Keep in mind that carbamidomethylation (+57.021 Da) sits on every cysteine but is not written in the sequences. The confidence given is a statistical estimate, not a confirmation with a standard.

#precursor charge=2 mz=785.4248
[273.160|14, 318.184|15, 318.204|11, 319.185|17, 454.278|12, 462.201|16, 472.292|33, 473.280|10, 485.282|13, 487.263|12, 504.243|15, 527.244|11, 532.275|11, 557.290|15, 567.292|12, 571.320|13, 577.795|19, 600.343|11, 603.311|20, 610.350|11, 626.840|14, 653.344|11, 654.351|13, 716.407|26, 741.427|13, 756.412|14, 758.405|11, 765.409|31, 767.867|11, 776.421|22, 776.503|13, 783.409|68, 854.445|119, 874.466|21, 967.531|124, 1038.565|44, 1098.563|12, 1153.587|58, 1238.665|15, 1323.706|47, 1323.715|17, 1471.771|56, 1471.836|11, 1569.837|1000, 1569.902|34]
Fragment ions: {"y4": 472.29, "y7": 783.41, "y8": 854.45, "y9": 967.53, "y10": 1038.57, "y11": 1153.59, "y12²⁺": 626.84, "y13": 1323.71, "b3": 318.18, "b5": 532.28, "b6": 603.31, "b7": 716.41, "b9": 874.47, "b11": 1098.56, "y4-H2O": 454.28, "y7-H2O": 765.41, "y13-H2O²⁺": 653.34, "parent-H2O²⁺": 776.42, "parent": 1569.84}
Proposed peptide: VFAVDALASSHPLSR, confident, 99%
Modifications: none
Molecular formula: C70H112N20O21
Mass error: +2.5 ppm
Matched intensity: 81%
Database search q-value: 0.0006
Measured neutral mass: 1568.835 Da
Stretches of unproven order: V1-F2, S10-H11, P12-R15

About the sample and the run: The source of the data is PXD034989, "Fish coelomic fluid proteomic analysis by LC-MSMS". Whole fluids stacked on NuPAGE gel and in-gel trypsin digested; HPLC fractions digested in solution. nanoLC on Aurora C18 column with 120 min (fluids) or 40 min (fractions) gradient, timsTOF Pro PASEF DDA. Experimental condition: organism: Oncorhynchus mykiss. Digestion protease: trypsin. The instrument used was timsTOF Pro.